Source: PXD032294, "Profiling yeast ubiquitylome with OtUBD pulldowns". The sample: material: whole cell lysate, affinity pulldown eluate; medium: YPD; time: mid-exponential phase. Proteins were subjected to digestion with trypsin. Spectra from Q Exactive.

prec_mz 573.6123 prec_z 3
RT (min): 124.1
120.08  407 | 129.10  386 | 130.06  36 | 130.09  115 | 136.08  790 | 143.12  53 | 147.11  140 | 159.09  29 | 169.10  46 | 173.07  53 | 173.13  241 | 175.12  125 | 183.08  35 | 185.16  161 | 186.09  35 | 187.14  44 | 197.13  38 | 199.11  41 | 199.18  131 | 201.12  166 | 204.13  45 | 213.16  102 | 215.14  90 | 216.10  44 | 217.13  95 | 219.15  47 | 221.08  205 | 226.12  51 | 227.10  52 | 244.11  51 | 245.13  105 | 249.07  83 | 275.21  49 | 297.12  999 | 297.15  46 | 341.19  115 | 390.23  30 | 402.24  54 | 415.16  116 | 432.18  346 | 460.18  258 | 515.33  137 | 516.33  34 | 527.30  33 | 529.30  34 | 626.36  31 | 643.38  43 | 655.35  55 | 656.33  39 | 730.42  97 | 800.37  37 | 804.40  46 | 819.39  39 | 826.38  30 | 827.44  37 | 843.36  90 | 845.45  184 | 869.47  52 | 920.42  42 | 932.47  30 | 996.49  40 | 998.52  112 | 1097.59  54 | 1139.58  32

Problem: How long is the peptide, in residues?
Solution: 15 residues.

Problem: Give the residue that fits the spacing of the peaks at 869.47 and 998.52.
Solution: The residue mass of glutamate (E) is 129.04, which matches the gap of 129.05.

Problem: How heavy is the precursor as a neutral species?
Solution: Result 1717.815 Da; calc: (m/z − 1.00728) × 3.

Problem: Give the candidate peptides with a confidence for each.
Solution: VC[Methylthio]EPFVETIQSVHGK
How sure: 0.99

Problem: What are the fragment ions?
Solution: 120.08 = imm(F); 129.10 = y1-H2O; 130.09 = y1-NH3; 147.11 = y1; 204.13 = y2; 221.08 = a2; 249.07 = b2; 341.19 = y3; 527.30 = y5; 655.35 = y6; 869.47 = y8; 998.52 = y9; 1097.59 = y10

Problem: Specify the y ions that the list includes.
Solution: y1, y2, y3, y5, y6, y8, y9 and y10.

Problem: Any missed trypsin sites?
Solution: There are none.